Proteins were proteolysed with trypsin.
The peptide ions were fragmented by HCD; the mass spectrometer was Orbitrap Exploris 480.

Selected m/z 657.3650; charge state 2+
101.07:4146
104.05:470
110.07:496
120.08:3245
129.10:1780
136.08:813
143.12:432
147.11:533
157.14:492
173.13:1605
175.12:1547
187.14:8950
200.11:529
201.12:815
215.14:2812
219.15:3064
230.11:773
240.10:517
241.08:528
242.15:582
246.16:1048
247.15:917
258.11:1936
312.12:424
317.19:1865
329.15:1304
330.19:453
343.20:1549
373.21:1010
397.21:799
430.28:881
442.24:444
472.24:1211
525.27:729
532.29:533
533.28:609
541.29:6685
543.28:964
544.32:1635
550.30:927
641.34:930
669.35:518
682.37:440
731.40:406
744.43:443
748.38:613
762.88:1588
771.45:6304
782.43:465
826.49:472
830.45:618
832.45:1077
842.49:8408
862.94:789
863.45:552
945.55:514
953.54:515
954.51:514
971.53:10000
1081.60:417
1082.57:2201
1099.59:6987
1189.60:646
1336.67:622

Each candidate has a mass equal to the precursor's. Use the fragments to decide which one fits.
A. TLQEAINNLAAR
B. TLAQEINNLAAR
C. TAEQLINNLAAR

A, peptide TLQEAINNLAAR.

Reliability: 99%
Fragment assignments:
101.07 → imm(Q)
175.12 → y_1
187.14 → a_2
215.14 → b_2
230.11 → int. QE-CO
240.10 → int. QE-H2O
242.15 → int. LQ
246.16 → y_2
258.11 → int. QE
317.19 → y_3
329.15 → int. QEA
343.20 → b_3
430.28 → y_4
472.24 → b_4
525.27 → b_5-H2O
541.29 → y_10-H2O 2+
543.28 → b_5
544.32 → y_5
550.30 → y_10 2+
641.34 → y_6-NH3
771.45 → y_7
842.49 → y_8
971.53 → y_9
1082.57 → y_10-NH3
1099.59 → y_10